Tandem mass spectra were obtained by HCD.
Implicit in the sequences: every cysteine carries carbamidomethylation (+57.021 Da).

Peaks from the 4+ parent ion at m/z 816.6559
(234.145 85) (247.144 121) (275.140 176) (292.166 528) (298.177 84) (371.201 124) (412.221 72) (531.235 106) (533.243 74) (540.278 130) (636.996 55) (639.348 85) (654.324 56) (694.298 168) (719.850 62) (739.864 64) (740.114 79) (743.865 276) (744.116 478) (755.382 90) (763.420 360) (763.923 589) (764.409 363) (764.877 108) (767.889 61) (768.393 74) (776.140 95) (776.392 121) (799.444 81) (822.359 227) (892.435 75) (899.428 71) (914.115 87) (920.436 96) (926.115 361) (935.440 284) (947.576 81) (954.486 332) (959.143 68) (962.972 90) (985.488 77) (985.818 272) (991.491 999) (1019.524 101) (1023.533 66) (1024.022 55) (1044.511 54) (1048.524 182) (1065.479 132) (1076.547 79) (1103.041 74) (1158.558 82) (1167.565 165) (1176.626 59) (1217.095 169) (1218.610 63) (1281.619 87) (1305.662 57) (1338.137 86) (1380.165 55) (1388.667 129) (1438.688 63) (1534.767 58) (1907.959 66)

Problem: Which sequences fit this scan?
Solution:
  YKPVTNQVECHPYLTQEKLIQYCHSK, firm

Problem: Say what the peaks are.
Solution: y2 (234.145); b2-NH3 (275.140); b2 (292.166); int(PVT) (298.177); y3 (371.201); int(PVTN) (412.221); y4 (531.235); int(PVTNQ) (540.278); int(PVTNQV) (639.348); y5 (694.298); y24^4 (743.865); y24^4 M+1 (744.116); y12^2 (767.889); y12^2 M+1 (768.393); y6 (822.359); y21^3 (892.435); y22^3 (926.115); y7 (935.440); y15^2 (954.486); y23^3 (959.143); y24^3 (991.491); b17^2 (1044.511); y8 (1048.524); y17^2 (1103.041); y18-H2O^2 (1158.558); y18^2 (1167.565); y9 (1176.626); y19^2 (1217.095); y10 (1305.662); y21^2 (1338.137); y22-NH3^2 (1380.165); y22^2 (1388.667); b23-NH3^2 (1438.688); y12 (1534.767); y15 (1907.959)